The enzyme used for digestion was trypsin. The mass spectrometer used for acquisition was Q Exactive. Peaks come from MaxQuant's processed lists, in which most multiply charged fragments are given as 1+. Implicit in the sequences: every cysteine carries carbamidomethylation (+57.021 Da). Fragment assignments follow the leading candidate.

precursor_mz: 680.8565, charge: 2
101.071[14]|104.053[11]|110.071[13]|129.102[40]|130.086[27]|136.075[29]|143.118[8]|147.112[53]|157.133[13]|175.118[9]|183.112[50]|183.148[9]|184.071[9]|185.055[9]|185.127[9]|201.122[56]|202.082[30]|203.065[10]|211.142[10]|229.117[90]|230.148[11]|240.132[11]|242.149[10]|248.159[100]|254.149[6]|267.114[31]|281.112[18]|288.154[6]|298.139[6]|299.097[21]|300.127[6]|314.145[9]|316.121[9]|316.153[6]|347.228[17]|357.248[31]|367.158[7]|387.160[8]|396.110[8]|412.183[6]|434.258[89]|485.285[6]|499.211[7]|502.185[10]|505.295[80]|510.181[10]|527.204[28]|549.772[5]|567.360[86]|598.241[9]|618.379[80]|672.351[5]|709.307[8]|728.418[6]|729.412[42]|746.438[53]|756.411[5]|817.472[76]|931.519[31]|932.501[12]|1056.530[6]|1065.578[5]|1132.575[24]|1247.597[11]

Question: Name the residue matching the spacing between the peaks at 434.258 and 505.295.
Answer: The spacing of 71.037 matches alanine (A), whose residue mass is 71.037.

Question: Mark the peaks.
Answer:
* 101.07 = imm(Q)
* 129.10 = y1-18
* 130.09 = y1-17
* 147.11 = y1
* 157.13 = LA-28 internal
* 184.07 = SN-18 internal
* 185.06 = DS-18 internal
* 185.13 = LA internal
* 201.12 = a2
* 202.08 = SN internal
* 203.07 = DS internal
* 229.12 = b2
* 230.15 = y2-18
* 242.15 = QL internal
* 248.16 = y2
* 288.15 = a3
* 298.14 = b3-18
* 300.13 = NNA internal
* 314.15 = NAQ internal
* 316.12 = SNN internal
* 316.15 = b3
* 347.23 = y3
* 387.16 = SNNA internal
* 412.18 = b4-18
* 434.26 = y4
* 505.30 = y5
* 527.20 = b5-17
* 598.24 = b6-17
* 618.38 = y6
* 729.41 = y7-17
* 746.44 = y7
* 817.47 = y8
* 931.52 = y9

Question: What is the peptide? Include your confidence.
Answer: LDSNNAQLASVTK
Est. probability: 99%
Could also be: n/a

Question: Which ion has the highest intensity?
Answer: For m/z 248.159, the assignment is y2: the last 2 residues (TK), charge 1+.